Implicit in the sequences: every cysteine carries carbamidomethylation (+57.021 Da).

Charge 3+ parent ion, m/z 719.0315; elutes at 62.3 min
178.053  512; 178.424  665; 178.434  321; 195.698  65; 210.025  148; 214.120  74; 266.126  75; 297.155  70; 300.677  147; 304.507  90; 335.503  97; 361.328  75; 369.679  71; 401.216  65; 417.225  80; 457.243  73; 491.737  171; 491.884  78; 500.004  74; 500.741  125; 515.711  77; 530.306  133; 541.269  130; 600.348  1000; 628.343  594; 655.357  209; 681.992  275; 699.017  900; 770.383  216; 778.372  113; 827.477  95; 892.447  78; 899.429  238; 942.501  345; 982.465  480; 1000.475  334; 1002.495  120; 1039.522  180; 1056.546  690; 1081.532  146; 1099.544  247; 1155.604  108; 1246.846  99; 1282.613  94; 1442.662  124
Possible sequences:
* HQLYIDETVNS(fo)NIPTNLR [probable]
Mods: formylation on S11
Calculated monoisotopic mass: 2154.0705 Da
Backbone bonds with an ion: 10 of 17
Protein match: Fibrinogen beta chain (FGB, P02675)
Location: 179-196
Measured neutral mass: 2154.073 Da
Stretches of unproven order: H1-Q2, L3-I5, P14-R18
Interpreted peaks:
y5: 600.348
y9: 1056.546
b8-H2O: 982.465
y8: 942.501
b8: 1000.475
b9: 1099.544
b7: 899.429
b6: 770.383
b5: 655.357
y9-NH3: 1039.522
b8-H2O++: 491.737
y5++: 300.677
b9-H2O: 1081.532
b9-H2O++: 541.269
b8++: 500.741
b12: 1442.662
b13++: 778.372
y10: 1155.604
y7: 827.477
b2: 266.126
VN internal: 214.120

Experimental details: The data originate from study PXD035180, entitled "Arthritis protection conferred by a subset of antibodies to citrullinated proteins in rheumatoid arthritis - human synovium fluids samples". Origin (species): Homo sapiens. Proteins were proteolysed with trypsin. The measurements used Orbitrap Fusion Lumos as the mass spectrometer and HCD for fragmentation.